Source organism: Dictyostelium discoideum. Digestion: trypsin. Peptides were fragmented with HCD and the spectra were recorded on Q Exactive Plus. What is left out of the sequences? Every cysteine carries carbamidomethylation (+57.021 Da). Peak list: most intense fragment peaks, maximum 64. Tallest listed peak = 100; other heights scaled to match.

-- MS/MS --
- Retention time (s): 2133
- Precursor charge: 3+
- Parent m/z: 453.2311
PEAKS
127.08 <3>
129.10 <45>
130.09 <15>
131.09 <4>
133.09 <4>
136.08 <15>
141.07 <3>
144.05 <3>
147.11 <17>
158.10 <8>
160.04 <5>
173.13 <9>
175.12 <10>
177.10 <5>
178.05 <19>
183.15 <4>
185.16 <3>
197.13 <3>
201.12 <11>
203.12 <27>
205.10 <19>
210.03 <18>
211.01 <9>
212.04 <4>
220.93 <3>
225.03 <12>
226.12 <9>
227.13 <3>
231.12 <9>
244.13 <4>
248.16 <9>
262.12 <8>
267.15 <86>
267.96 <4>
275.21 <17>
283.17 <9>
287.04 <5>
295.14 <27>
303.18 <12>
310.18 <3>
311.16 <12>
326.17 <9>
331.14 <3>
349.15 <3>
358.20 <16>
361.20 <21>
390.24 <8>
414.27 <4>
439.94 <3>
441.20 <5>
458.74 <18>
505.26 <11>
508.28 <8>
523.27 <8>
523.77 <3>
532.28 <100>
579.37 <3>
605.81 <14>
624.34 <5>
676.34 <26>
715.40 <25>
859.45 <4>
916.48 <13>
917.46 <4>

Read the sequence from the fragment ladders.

Charge 3+ and m/z 453.2311 put the neutral mass of the precursor at 1356.671 Da.

Reading the y ions from the C-terminus, with water plus a proton (19.018) as the start:
y1 147.11: +128.09 = K
y2 275.21: +128.10 = K
y3 390.24: +115.03 = D
y4 505.26: +115.02 = D
y6 715.40: +210.14 = a mass that would fit L/I + P
y8 859.45: +144.05 = a mass that would fit G + S
y9 916.48: +57.03 = G
Last y -> MH+ (whole peptide): 441.20 = a gap, left open

That gives [gap 441.20]G[gap 144.05][gap 210.14]DDKK; these steps do not settle the rest.

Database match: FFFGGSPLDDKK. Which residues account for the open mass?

441.20 Da is FFF, whose residues add up to 441.205.
144.05 Da is GS, whose residues add up to 144.053.
210.14 Da is PL, whose residues add up to 210.137.
The whole peptide comes to 1356.671 Da, against 1356.671 measured.

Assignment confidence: almost certain
Peaks accounted for:
y1: 147.11
y2: 275.21
y3: 390.24
y4: 505.26
y6: 715.40
y6++: 358.20
y8: 859.45
y9: 916.48
y9++: 458.74
y10++: 532.28
y11++: 605.81
b2: 295.14
y1-H2O: 129.10
y1-NH3: 130.09
y4-H2O++: 244.13
y10-H2O++: 523.27
y10-NH3++: 523.77
a2: 267.15
internal FG-CO: 177.10
internal FG: 205.10
internal FGG: 262.12
internal PLD: 326.17
internal PLDD: 441.20